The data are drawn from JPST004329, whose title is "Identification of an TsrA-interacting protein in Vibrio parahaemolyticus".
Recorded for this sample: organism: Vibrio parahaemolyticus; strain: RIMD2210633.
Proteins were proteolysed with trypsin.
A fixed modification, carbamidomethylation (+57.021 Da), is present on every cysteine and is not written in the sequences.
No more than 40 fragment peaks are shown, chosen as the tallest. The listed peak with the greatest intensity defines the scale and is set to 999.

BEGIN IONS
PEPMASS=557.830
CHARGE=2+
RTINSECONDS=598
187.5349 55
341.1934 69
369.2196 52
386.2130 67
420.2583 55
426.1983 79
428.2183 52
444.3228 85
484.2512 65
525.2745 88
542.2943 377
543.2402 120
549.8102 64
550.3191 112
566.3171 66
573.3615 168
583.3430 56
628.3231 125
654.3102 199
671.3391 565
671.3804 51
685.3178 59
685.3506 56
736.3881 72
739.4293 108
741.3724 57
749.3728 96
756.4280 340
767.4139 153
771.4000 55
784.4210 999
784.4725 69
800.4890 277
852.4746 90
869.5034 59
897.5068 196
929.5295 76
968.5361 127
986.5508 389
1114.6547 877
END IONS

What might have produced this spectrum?
KGEQVELLAK
Match probability: 0.99

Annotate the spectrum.
784.4210	b7
1114.6547	precursor
671.3391	b6
986.5508	y9
542.2943	b5
756.4280	a7
800.4890	y7
654.3102	b6-NH3
897.5068	b8
573.3615	y5
968.5361	b9
525.2745	b5-NH3
444.3228	y4
426.1983	b4-NH3
929.5295	y8

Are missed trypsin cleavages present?
The sequence shows 1: after K1.